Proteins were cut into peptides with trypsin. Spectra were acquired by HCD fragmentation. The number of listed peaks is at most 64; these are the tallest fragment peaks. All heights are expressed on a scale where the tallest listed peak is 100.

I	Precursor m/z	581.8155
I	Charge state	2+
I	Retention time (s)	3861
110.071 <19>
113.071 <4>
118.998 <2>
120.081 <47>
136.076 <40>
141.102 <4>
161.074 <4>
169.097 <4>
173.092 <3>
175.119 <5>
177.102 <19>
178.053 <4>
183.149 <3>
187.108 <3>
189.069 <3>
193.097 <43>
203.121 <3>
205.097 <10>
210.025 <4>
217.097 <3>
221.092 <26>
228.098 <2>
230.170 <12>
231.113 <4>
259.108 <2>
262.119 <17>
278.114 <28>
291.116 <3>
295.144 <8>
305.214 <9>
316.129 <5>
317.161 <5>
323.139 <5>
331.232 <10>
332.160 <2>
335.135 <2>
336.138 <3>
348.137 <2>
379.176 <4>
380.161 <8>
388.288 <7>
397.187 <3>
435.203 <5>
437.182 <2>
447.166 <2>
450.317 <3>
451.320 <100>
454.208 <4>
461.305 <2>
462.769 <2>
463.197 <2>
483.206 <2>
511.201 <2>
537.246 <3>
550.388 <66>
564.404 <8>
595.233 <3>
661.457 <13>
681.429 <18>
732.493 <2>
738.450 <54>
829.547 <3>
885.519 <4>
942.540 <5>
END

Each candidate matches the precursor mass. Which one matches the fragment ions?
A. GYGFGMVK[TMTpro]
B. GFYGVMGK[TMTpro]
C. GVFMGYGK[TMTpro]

The answer is GYGFGMVK[TMTpro], option A.

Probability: 99%
Fragment matches: {"y1 +K[TMTpro]": 451.320, "y2 +V": 550.388, "y3 +M": 681.429, "y4 +G": 738.450, "y5 +F": 885.519, "y6 +G": 942.540, "b2 +GY": 221.092, "b3 +G": 278.114, "b6-H2O": 595.233, "a2": 193.097, "int GM-CO": 161.074, "int GF-CO": 177.102, "int GM": 189.069, "int GF": 205.097, "int GFG": 262.119, "int FGM": 336.138, "int FGMV": 435.203, "immonium F": 120.081, "immonium Y": 136.076, "whole tag": 305.214}